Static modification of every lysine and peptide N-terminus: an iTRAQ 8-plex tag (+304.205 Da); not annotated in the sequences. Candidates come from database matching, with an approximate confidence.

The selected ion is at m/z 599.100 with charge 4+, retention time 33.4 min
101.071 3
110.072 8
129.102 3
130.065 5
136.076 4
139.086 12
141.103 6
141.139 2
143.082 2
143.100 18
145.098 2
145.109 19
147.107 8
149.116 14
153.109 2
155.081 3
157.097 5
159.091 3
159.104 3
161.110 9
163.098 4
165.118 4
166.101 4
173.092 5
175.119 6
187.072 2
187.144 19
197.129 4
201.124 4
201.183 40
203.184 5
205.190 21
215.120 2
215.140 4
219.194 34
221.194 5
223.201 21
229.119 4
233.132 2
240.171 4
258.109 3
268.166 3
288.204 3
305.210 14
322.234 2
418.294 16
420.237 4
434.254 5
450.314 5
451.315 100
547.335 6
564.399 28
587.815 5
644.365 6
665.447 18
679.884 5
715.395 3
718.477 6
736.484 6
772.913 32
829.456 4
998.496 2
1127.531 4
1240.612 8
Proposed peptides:
#1 LEIERDNLAADLATLK (99%)
Chemical formula: C91[13C]14H181N27[15N]2O33 | Intensity explained: 42% | Bonds covered: 11 of 15 | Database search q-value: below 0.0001 | Observed mass: 2392.371 Da | Order not shown by the fragments: I3-N7
Identified fragments:
ion	m/z
internal AAD	258.109
whole tag	305.210
b1	418.294
y1	451.315
b2	547.335
y2	564.399
b7++	587.815
b8++	644.365
y3	665.447
b9++	679.884
b10++	715.395
y4-H2O	718.477
y4	736.484
b11++	772.913
b12++	829.456

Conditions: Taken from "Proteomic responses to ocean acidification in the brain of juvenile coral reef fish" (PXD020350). The biological source of the sample is Acanthochromis polyacanthus. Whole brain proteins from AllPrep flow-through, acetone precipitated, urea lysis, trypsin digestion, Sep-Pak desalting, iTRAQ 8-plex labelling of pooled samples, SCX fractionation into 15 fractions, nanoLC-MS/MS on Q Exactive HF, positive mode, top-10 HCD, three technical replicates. Sample conditions: material: whole brain; time: juvenile, 5 weeks old; extract: protein, tryptic peptides, SCX fractionated; mixed channels: control and elevated CO2 (short-term, long-term, inter-generational) for sensitive and tolerant parental phenotypes. Peptides were generated by digestion with trypsin. The data come from Q Exactive HF.